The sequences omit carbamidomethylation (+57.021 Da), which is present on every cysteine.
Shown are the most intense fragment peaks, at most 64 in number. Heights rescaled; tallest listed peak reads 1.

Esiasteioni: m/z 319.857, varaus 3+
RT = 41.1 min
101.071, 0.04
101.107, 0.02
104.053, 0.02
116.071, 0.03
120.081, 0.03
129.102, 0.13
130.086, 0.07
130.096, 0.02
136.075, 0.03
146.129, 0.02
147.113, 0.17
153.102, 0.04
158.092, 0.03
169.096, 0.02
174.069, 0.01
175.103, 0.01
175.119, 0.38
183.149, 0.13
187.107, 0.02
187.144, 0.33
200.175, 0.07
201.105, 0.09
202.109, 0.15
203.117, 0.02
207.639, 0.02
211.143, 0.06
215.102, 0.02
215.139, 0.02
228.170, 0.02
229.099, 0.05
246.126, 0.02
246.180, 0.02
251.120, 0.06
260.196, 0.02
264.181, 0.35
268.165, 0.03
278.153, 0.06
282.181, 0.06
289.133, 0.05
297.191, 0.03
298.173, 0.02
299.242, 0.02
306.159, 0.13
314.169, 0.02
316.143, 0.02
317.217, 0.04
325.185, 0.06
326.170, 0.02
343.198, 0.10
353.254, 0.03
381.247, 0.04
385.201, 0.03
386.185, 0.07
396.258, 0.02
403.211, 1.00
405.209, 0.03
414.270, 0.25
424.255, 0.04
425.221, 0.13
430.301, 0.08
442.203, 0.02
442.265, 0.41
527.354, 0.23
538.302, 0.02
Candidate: KVDVIPMR, probability 99%
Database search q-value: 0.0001
Marked peaks: y3 = 403.211; b4 = 442.265; y1 = 175.119; a4 = 414.270; y3^2 = 202.109; y2 = 306.159; b3 = 343.198; int PM-CO = 201.105; y3-NH3 = 386.185; a2 = 200.175; b3-H2O = 325.185; b2-NH3 = 211.143; int PM = 229.099; y2-NH3 = 289.133; b4-H2O = 424.255; y1-NH3 = 158.092; y3-H2O = 385.201; M immonium = 104.053; a1 = 101.107; b2 = 228.170; int VDV = 314.169; int VD-CO = 187.107; int VD = 215.102; b3-NH3 = 326.170

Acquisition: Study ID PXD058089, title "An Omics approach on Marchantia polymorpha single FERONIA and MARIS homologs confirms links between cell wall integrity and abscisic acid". Origin (species): Marchantia polymorpha. Sample details: run type: fraction series; material: thallus with rhizoids; pooled conditions: Tak-1, Tak-2, Mpfer-1, Mpmri-1; extract: strong cation exchange fractionation; fraction: SCX fraction 8. Proteins were subjected to digestion with trypsin. Setup: Q Exactive Plus, HCD.